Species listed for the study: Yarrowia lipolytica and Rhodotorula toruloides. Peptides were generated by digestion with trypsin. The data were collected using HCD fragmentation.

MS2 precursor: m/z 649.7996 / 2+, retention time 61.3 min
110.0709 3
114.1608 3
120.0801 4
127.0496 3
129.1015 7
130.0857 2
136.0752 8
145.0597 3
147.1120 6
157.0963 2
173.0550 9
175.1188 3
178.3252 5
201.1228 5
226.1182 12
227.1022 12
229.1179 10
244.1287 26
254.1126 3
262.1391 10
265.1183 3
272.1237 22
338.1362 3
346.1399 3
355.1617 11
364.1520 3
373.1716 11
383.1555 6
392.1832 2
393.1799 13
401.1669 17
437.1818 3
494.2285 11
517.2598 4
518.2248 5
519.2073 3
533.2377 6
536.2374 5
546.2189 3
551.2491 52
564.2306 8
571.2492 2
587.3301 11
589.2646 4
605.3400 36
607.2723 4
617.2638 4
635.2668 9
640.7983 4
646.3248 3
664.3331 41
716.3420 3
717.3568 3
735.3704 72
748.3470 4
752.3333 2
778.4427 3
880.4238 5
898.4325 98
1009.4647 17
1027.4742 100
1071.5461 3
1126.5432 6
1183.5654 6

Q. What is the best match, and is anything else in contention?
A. N[+0.9840]GVEYALGTMDK, 99%

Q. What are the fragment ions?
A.
129.1015	y1-H2O+
130.0857	y1-NH3+
136.0752	imm. Y
145.0597	a2+
147.1120	y1+
157.0963	internal GV
173.0550	b2+
201.1228	internal VE-CO
229.1179	internal VE
244.1287	a3+
254.1126	b3-H2O+
262.1391	y2+
272.1237	b3+
346.1399	internal EYA-H2O
364.1520	internal EYA
373.1716	a4+
383.1555	b4-H2O+
392.1832	internal VEY
393.1799	y3+
401.1669	b4+
494.2285	y4+
533.2377	y5-H2O+
536.2374	a5+
546.2189	b5-H2O+
551.2491	y5+
564.2306	b5+
607.2723	a6+
635.2668	b6+
640.7983	parent-H2O++
646.3248	y6-H2O+
664.3331	y6+
717.3568	y7-H2O+
735.3704	y7+
748.3470	b7+
880.4238	y8-H2O+
898.4325	y8+
1009.4647	y9-H2O+
1027.4742	y9+
1126.5432	y10+
1183.5654	y11+

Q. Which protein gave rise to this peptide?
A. NADH-ubiquinone oxidoreductase 20 kDa subunit (AAT19DRAFT_8699, A0A2T0AHZ3, Rhodotorula toruloides), residues 116 to 127; number of other genes with the same peptide: 3.